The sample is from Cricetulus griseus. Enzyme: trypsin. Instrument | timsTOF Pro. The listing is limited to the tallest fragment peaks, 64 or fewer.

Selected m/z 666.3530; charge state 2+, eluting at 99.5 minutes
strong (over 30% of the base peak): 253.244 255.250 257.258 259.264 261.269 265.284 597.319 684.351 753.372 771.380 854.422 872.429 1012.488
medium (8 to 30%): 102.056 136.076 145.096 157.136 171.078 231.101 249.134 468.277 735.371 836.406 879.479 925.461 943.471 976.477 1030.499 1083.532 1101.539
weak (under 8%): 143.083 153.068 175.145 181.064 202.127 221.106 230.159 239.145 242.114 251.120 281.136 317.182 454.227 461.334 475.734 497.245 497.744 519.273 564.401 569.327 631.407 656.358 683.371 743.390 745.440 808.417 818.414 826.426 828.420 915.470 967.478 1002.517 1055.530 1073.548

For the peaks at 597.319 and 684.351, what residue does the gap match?
The gap equals 87.032 and corresponds to serine (S), which has a residue mass of 87.032.

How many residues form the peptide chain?
Residues: 10.

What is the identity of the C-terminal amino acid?
Valine, symbol V.

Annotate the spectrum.
771.380: b4; 753.372: b4-H2O; 854.422: b5-H2O; 1012.488: b7-H2O; 684.351: b3; 597.319: b2; 872.429: b5; 1030.499: b7; 943.471: b6; 136.076: imm Y; 468.277: b1; 1101.539: b8; 925.461: b6-H2O; 102.056: imm E; 1083.532: b8-H2O; 743.390: a4; 656.358: a3; 1073.548: a8; 915.470: a6; 569.327: a2

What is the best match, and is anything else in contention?
1. (+304.21)-YESSTASALV [99%]

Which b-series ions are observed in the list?
b1, b2, b3, b4, b5, b6, b7 and b8.

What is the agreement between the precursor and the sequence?
By calculation the m/z is 666.3543, which means an error of -2.0 ppm.

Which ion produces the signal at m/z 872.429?
Ion b5 is the peak at m/z 872.429: the first 5 residues (YESST), charge 1+.

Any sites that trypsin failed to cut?
No.